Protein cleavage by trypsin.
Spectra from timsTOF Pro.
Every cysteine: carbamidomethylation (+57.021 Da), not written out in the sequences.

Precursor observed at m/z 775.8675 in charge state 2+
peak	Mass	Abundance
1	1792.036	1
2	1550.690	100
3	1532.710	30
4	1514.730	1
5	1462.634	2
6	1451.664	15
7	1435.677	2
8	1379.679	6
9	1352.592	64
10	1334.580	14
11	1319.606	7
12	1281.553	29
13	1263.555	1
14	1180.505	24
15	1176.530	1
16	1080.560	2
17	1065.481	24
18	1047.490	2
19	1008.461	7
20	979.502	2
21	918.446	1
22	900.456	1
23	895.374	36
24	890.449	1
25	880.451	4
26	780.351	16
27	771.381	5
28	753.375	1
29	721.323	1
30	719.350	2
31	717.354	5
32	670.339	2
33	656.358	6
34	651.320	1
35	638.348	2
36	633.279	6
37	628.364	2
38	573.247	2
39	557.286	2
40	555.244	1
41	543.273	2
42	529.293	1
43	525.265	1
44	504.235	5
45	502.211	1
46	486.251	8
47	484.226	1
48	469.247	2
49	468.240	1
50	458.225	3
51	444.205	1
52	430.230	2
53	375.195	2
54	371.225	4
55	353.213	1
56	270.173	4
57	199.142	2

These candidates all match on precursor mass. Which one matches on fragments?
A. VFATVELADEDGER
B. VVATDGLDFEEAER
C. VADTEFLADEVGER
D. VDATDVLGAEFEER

B fits best.

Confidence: confident, 99%
Explained peaks: 199.142 is b2; 353.213 is b4-H2O; 371.225 is b4; 375.195 is y3; 468.240 is b5-H2O; 486.251 is b5; 504.235 is y4; 525.265 is b6-H2O; 543.273 is b6; 628.364 is a7; 633.279 is y5; 638.348 is b7-H2O; 656.358 is b7; 753.375 is b8-H2O; 771.381 is b8; 780.351 is y6; 890.449 is a9; 895.374 is y7; 918.446 is b9; 1008.461 is y8; 1047.490 is b10; 1065.481 is y9; 1176.530 is b11; 1180.505 is y10; 1263.555 is y11-H2O; 1281.553 is y11; 1334.580 is y12-H2O; 1352.592 is y12; 1451.664 is y13